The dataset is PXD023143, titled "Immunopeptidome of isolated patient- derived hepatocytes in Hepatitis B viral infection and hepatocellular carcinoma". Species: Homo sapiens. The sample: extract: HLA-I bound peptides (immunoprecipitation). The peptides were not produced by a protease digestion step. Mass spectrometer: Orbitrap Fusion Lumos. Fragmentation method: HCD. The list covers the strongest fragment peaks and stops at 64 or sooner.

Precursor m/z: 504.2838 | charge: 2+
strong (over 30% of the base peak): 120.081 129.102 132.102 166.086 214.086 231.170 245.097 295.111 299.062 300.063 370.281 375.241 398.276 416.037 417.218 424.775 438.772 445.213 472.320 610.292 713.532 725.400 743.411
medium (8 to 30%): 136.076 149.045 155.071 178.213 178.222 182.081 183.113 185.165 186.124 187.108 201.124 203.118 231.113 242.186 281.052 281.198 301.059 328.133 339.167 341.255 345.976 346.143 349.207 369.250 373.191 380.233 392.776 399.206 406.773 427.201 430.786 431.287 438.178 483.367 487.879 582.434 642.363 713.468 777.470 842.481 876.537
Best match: GKLVPM[Oxidation]TVF
Match probability: 99%
Mods: oxidation on M6; Mass error: +0.9 ppm; Backbone bonds with an ion: 5 of 8; Observed mass: 1006.553 Da
Peak identities: {"y1": 166.086, "y5": 610.292, "b2": 186.124, "b4": 398.276, "b6": 642.363, "b7": 743.411, "b8": 842.481, "b3-H2O": 281.198, "b7-H2O": 725.400, "a4": 370.281, "PM[Oxidation]T-H2O internal": 328.133, "KLV internal": 341.255, "PM[Oxidation]T internal": 346.143, "VPM[Oxidation]T internal": 445.213, "imm(F)": 120.081}